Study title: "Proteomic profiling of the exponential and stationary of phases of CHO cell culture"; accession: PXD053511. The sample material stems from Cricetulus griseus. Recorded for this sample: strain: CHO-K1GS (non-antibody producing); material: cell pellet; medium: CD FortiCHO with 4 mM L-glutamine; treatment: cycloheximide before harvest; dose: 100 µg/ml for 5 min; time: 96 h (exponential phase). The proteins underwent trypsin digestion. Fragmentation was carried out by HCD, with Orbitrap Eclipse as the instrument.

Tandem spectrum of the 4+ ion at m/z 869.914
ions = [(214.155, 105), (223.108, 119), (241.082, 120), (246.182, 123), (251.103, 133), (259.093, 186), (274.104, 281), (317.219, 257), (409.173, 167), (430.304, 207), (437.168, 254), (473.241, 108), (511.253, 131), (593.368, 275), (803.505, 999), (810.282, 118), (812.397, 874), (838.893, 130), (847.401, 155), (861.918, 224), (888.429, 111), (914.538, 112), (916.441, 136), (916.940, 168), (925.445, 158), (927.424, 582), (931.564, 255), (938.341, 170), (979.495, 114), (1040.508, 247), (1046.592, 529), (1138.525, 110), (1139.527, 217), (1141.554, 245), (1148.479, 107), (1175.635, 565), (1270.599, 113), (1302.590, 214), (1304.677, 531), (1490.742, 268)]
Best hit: QLSQAAAAAATNHTADNGVGVEEETLDPNQYYK
Confidence: probable, 90%
Molecular formula: C147H226N42O56
Theoretical neutral mass: 3475.6128 Da
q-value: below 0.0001
From protein: Lysine--tRNA ligase (KARS1, P37879)
Residues: 46-78
Peak assignments: 214.16: a2, 473.24: y3, 511.25: b5-17, 812.40: y6, 838.89: b18-17^2, 847.40: b18^2, 888.43: b19-17^2, 916.44: b20-18^2, 916.94: b20-17^2, 925.45: b20^2, 927.42: y7, 1040.51: y8, 1141.55: y9, 1270.60: y10